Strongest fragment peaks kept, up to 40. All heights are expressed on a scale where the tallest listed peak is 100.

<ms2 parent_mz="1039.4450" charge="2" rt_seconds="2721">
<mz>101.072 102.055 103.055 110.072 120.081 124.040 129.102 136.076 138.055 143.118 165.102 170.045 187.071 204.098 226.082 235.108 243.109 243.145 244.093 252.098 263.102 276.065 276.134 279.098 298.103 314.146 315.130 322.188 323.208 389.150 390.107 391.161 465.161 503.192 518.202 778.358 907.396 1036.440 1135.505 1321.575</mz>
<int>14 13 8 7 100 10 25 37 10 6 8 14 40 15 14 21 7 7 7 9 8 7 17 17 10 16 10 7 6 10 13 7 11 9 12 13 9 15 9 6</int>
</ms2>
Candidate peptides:
- KNC(+57.02)DLFEEVGEYDFQNA	almost certain
Modified residues: carbamidomethylation on C3; Monoisotopic mass: 2076.8735 Da; Error: +0.9 ppm; Matched intensity: 76%; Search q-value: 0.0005; Taxon: Equus caballus; Observed mass: 2076.875 Da; Peptide ends: one end was not made by the enzyme; Order taken from the database: K1-N2, C3-D4, L5-F6, G10-E11, Y12-Q15, N16-A17
Marked peaks:
120.08 → F immonium
187.07 → y(2)-NH3
136.08 → Y immonium
235.11 → int. DF-CO
279.10 → int. YD
276.13 → int. FQ
314.15 → y(3)-H2O
204.10 → y(2)
1036.44 → b(8)
101.07 → Q immonium
778.36 → b(6)
390.11 → int. NC(+57.02)D
102.06 → E immonium
518.20 → b(4)
465.16 → int. GEYD
315.13 → y(3)-NH3
389.15 → int. C(+57.02)DL
503.19 → int. NC(+57.02)DL
907.40 → b(7)
1135.51 → b(9)
263.10 → int. DF
243.11 → int. QN
243.15 → b(2)
276.07 → int. C(+57.02)D
391.16 → int. DFQ
1321.58 → b(11)

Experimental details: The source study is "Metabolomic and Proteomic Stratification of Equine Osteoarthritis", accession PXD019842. The sample under study is from Equus caballus. Sample conditions: material: synovial fluid; extract: native (no depletion). Proteins were subjected to digestion with trypsin. Instrument: Q Exactive.